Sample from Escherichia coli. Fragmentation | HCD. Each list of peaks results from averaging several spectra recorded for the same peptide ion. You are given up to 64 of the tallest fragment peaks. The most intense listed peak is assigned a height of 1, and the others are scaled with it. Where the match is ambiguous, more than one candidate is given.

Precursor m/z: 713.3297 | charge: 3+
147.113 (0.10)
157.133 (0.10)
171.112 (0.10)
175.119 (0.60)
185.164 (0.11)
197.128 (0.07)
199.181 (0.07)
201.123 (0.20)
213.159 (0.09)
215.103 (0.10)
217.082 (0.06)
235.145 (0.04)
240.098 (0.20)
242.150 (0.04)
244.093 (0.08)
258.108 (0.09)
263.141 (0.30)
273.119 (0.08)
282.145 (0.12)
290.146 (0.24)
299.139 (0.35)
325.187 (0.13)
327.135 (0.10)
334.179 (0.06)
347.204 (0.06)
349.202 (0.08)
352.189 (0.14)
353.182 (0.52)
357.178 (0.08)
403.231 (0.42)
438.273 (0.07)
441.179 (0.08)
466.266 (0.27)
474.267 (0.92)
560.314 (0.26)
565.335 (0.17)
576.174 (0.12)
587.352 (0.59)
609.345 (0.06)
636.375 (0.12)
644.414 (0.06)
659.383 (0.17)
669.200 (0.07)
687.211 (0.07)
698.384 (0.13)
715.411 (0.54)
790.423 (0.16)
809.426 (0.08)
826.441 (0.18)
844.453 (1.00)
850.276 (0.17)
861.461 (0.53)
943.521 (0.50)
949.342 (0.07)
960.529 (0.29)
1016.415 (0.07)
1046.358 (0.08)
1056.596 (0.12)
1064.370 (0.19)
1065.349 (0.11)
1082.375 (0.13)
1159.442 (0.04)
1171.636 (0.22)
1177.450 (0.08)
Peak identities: {"175.119": "y1", "185.164": "IV-CO internal", "213.159": "IV internal", "215.103": "VD internal", "235.145": "YV-CO internal", "240.098": "EQ-H2O internal", "242.150": "QL internal", "258.108": "EQ internal", "263.141": "YV internal", "273.119": "y2-NH3", "290.146": "y2", "299.139": "a2", "327.135": "b2", "349.202": "y6-H2O++", "357.178": "VEQ internal", "403.231": "y3", "441.179": "b4", "474.267": "y4", "576.174": "b5", "587.352": "y5", "687.211": "b6-H2O", "698.384": "y6-NH3", "715.411": "y6", "826.441": "y7-H2O", "844.453": "y7", "850.276": "b7-H2O", "943.521": "y8", "949.342": "b8-H2O", "1064.370": "b9-H2O", "1082.375": "b9", "1171.636": "y10", "1177.450": "b10-H2O"}
Call: YYGGC(diox)EYVDIVEQLAIDR (firm, 99%)
Calculated monoisotopic mass: 2136.9674 Da | Protein: Serine hydroxymethyltransferase (glyA, P0A825) | Taxon: Escherichia coli | Stretches of unproven order: E6-V8